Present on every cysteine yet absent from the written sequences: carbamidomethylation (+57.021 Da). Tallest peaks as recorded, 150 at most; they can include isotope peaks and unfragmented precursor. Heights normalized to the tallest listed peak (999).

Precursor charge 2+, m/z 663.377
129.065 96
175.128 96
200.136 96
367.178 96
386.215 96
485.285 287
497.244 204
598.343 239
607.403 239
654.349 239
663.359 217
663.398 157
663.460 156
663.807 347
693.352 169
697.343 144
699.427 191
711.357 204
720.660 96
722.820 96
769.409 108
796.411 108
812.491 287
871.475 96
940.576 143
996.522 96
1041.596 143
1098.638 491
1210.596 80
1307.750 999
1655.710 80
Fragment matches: 200.136 -> a2; 386.215 -> b4; 485.285 -> y5; 497.244 -> b5-NH3; 654.349 -> precursor-H2O^2; 699.427 -> y7; 711.357 -> b7-NH3; 812.491 -> y8; 940.576 -> y9; 1041.596 -> y10; 1098.638 -> y11
Best hit: QVGTQLTIPGGVR
Estimated confidence: confident, 99%
Runners-up: none
Modified residues: none | Formula: C57H100N18O18 | Bond coverage: 6 of 12 | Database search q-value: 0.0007 | Protein match: dihydropyrimidinase (T265_00672, A0A075A1G2) | Protein's organism: Opisthorchis viverrini | Precursor neutral mass: 1324.739 Da | Order not fixed by the main ion series: Q1-V2, T7-I8, P9-R13

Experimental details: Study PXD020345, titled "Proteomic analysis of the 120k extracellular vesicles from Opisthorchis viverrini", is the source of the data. The sample is from Opisthorchis viverrini. The sample: material: 120k extracellular vesicles from adult worm excretory/secretory products; medium: RPMI 1640 with 1% glucose; extract: intravesicular cargo proteins (sonication release); fraction: gel slice 2. Digestion enzyme: trypsin. Run on TripleTOF 6600.